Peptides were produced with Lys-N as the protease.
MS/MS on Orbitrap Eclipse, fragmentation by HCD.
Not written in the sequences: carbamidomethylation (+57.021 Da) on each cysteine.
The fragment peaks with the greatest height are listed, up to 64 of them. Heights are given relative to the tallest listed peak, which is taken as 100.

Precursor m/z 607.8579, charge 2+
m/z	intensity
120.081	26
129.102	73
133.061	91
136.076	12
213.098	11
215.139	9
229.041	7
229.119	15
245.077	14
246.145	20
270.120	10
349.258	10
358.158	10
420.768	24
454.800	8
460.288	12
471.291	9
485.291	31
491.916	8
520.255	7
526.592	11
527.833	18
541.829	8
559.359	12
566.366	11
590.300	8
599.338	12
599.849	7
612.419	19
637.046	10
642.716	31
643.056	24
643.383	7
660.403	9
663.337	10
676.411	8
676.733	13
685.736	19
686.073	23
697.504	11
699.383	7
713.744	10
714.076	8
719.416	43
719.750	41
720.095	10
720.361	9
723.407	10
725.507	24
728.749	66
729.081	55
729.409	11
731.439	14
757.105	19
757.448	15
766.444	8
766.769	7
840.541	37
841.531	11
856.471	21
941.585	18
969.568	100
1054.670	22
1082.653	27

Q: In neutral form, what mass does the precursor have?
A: 1213.701 Da, where the mass equals 2 times (m/z − 1.00728).

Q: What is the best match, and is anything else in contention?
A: KRTLLIDELN [0.99]

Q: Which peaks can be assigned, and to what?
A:
  969.568 b8
  133.061 y1
  840.541 b7
  485.291 b8^2
  1082.653 b9
  420.768 b7^2
  725.507 b6
  246.145 y2
  612.419 b5
  229.119 y2-NH3
  599.338 precursor-NH3^2
  697.504 a6
  358.158 y3-NH3
  541.829 b9^2